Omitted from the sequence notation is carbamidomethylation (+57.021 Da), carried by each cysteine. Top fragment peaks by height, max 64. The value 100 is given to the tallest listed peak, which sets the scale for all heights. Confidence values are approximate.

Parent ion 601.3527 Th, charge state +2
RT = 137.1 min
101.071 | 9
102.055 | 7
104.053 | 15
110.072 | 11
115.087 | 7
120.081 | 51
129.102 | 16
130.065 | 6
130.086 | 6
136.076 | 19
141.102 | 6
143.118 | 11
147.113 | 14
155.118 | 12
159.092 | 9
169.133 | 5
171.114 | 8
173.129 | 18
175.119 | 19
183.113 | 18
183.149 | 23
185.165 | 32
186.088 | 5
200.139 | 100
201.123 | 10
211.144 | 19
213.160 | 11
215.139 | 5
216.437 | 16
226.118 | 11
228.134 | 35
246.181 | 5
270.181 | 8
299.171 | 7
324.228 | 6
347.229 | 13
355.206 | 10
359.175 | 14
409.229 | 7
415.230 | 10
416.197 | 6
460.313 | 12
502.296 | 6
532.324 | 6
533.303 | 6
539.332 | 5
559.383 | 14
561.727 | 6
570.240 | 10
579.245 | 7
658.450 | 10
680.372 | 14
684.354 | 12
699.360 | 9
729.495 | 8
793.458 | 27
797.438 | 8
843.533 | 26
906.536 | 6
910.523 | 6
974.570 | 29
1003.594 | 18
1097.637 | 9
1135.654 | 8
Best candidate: NLMNAVVLTVK (99%)
Molecular formula: C53H96N14O15S | Monoisotopic mass: 1200.6900 Da | Share of listed intensity explained: 38% | Cleavages seen: 9 of 10 | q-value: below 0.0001 | From protein: Catenin alpha-2 (CTNNA2, P26232) | Location: 871-881 | Precursor neutral mass: 1200.691 Da | Order not fixed by the main ion series: N1-L2
Peak labels:
147.113,y1
246.181,y2
347.229,y3
460.313,y4
559.383,y5
658.450,y6
729.495,y7
843.533,y8
974.570,y9
228.134,b2
359.175,b3
129.102,y1-H2O
130.086,y1-NH3
200.139,a2
270.181,int AVV
416.197,int MNAV
104.053,immonium M
Likely also present: QGILGAQPQLIFQPHR, charge 3, m/z 601.67; its peaks: y1 175.119, b2 186.088, b3 299.171, y3 409.229, y5 684.354, y6 797.438, y7 910.523

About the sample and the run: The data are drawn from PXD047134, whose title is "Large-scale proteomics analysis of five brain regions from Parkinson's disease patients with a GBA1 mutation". Species: Homo sapiens. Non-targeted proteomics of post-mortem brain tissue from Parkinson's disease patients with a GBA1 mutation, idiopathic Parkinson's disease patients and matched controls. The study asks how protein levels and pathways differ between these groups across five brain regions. Sample details: material: brain tissue; clinical group: idiopathic Parkinson's disease. Protein cleavage by trypsin. Fragmentation: HCD; instrument: Q Exactive HF.